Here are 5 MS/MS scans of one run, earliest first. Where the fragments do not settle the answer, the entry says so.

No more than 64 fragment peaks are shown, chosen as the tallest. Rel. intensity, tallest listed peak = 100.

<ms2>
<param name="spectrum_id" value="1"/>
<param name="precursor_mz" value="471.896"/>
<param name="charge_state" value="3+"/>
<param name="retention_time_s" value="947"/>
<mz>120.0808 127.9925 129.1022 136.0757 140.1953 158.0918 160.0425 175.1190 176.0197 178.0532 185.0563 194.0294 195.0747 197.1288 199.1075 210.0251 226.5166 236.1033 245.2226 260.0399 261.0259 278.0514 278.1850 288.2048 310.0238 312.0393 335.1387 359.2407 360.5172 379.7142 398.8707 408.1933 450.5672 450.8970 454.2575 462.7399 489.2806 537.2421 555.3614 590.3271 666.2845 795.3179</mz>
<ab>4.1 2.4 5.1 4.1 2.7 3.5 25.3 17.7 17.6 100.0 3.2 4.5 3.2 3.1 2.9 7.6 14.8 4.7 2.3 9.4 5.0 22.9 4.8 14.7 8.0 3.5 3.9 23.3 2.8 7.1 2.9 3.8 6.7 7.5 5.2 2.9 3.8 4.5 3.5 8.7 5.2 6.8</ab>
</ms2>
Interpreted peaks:
175.12	y1 +R
288.20	y2 +L
359.24	y3 +A
136.08	b2++ +[Formyl]-KN
408.19	b3 +H
537.24	b4 +E
666.28	b5 +E
795.32	b6 +E
158.09	y1-NH3
555.36	y5-CH4SO
129.10	a1
450.57	parent-CH4SO+++
Best match: [Formyl]-KNHEEEM[Oxidation]LALR (0.45)

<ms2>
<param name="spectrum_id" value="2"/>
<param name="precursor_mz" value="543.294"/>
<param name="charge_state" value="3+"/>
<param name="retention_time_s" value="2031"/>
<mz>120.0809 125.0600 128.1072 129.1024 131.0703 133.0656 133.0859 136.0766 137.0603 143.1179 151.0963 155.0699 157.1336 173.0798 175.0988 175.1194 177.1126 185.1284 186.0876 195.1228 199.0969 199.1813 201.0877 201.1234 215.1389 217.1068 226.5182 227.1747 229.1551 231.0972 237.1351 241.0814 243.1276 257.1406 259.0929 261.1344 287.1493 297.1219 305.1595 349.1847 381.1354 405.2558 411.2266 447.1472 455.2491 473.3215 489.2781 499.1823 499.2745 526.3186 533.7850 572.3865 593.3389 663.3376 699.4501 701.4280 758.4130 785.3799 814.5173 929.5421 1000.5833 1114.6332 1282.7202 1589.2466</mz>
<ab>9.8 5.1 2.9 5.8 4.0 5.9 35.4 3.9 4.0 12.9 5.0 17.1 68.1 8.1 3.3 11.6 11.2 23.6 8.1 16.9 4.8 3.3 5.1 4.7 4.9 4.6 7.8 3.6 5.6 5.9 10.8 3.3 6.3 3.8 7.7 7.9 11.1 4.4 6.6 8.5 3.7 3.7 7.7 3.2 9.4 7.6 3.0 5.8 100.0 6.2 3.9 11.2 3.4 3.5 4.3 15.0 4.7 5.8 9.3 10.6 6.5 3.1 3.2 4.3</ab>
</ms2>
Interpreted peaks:
175.12	y1 +R
473.32	y3 +K[Carbamidomethyl]I
572.39	y4 +V
701.43	y5 +E
814.52	y6 +L
929.54	y7 +D
1000.58	y8 +A
1114.63	y9 +N
593.34	y10++ +A
185.13	b2 +AL
157.13	a2
Best match: ALEEANADLEVK[Carbamidomethyl]IR (0.75)

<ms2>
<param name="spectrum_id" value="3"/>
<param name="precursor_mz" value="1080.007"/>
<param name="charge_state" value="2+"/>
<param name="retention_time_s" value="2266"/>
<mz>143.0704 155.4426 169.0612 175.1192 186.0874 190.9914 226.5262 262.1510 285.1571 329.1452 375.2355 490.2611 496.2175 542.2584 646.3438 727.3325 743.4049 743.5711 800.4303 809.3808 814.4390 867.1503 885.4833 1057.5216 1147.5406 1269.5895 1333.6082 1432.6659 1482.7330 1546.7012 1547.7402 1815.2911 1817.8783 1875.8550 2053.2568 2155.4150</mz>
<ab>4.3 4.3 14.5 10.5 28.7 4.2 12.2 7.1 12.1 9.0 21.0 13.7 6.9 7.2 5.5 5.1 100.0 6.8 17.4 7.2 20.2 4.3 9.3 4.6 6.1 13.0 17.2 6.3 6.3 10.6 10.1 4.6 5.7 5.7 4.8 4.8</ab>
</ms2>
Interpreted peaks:
175.12	y1 +R
262.15	y2 +S
375.24	y3 +L
490.26	y4 +D
646.34	y6 +GV
743.40	y7 +P
814.44	y8 +A
885.48	y9 +A
1147.54	y11 +M[Oxidation]D
1333.61	y12 +E[Carbamidomethyl]
1432.67	y13 +V
1546.70	y14 +N
186.09	b2 +GQ
285.16	b3 +V
727.33	b8
169.06	b2-NH3
496.22	b6-H2O
809.38	b9-NH3
329.15	internal-DVN
Best match: GQVGGDVNVE[Carbamidomethyl]M[Oxidation]DAAPGVDLSR (0.55); alternatively GQVGGDVNVEM[Oxidation]D[Carbamidomethyl]AAPGVDLSR (0.15)

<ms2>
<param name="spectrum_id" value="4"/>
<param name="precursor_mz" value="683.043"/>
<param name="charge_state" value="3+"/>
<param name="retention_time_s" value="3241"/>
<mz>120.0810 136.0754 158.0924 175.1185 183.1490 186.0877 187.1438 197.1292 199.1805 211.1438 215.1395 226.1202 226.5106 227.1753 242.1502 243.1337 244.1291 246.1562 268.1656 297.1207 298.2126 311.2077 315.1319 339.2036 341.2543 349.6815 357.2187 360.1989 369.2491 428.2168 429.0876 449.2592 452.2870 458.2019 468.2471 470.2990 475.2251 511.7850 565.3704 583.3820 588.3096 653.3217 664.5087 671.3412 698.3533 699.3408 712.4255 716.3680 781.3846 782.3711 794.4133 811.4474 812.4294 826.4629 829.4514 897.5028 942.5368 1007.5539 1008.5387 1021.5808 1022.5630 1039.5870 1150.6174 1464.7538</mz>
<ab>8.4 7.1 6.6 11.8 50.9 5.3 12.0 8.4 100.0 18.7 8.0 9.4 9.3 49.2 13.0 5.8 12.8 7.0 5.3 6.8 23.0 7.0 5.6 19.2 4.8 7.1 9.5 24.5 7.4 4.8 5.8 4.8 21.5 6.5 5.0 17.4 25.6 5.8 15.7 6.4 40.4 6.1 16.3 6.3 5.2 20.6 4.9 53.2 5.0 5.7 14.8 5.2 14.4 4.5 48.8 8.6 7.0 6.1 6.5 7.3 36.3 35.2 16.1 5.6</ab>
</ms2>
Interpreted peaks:
175.12	y1 +R
246.16	y2 +A
360.20	y3 +N
475.23	y4 +D
588.31	y5 +I
716.37	y6 +Q
829.45	y7 +L
942.54	y8 +I
1039.59	y9 +P
1150.62	y10 +Q[Ammonia-loss]
1464.75	y13 +ENA
227.18	b2 +II
298.21	b3 +A
369.25	b4 +A
470.30	b5 +T
583.38	b6 +I
712.43	b7 +E
826.46	b8 +N
897.50	b9 +A
1008.54	b10 +Q[Ammonia-loss]
158.09	y1-NH3
458.20	y4-NH3
698.35	y6-H2O
699.34	y6-NH3
349.68	y6-H2O++
811.45	y7-H2O
812.43	y7-NH3
1021.58	y9-H2O
1022.56	y9-NH3
511.79	y9-NH3++
452.29	b5-H2O
565.37	b6-H2O
199.18	a2
341.25	a4
183.15	internal-PI-CO
186.09	internal-NA
187.14	internal-TI-CO
197.13	internal-TI-H2O
211.14	internal-PI
215.14	internal-TI
226.12	internal-AAT-H2O
242.15	internal-LQ
243.13	internal-IE
244.13	internal-AAT
297.12	internal-NAQ[Ammonia-loss]
315.13	internal-ENA
428.22	internal-IENA
Best match: IIAATIENAQ[Ammonia-loss]PILQIDNAR (0.85)
Mods: ammonia loss on Q10 | Formula: C90H151N25O29

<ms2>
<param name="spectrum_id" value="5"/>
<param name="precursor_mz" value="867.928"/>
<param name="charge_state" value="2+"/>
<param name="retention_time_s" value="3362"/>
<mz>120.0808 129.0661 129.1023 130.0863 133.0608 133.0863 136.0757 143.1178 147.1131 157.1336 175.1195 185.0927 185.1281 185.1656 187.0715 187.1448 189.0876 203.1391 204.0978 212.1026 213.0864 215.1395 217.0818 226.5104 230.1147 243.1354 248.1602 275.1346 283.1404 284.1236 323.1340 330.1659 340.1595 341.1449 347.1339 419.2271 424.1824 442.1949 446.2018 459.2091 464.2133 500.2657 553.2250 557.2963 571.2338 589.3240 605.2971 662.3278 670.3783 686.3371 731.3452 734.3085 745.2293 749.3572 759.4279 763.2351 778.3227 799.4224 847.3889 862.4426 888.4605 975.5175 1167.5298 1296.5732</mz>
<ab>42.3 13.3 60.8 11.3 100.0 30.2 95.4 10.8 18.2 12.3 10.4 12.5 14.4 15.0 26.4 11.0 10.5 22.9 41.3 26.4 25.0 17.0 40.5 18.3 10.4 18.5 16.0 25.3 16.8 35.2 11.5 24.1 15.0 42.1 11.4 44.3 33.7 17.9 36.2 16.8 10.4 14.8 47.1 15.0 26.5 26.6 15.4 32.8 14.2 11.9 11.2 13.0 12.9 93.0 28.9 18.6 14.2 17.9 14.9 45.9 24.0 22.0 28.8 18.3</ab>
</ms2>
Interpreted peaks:
203.14	y2 +LA
589.32	y5 +KEE
759.43	y7 +GL
888.46	y8 +E
217.08	b2 +TD
330.17	b3 +L
459.21	b4 +E
734.31	b6 +M[Oxidation]Q
847.39	b7 +I
185.13	y2-H2O
189.09	a2
Best match: TDLEM[Oxidation]QIEGLKEELA (0.90)
Mods: oxidation on M5 | Formula: C73H123N17O29S | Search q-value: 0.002

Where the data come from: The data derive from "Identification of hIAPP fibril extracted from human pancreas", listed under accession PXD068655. Source species: Homo sapiens. The study identifies the protein composition of amyloid fibrils extracted from surgically excised human pancreas, with the aim of confirming that they consist of human islet amyloid polypeptide (hIAPP). The fibrils were dissolved in HFIP and separated by SDS-PAGE, and the dominant band was analysed by LC-MS/MS. There is a single run and no comparison groups. Recorded for this sample: material: pancreas, extracted amyloid fibrils; extract: HFIP-treated fibrils, SDS-PAGE gel band at hIAPP size, in-gel tryptic digest. The sample was digested using trypsin. Instrument: Q Exactive (fragmentation by HCD).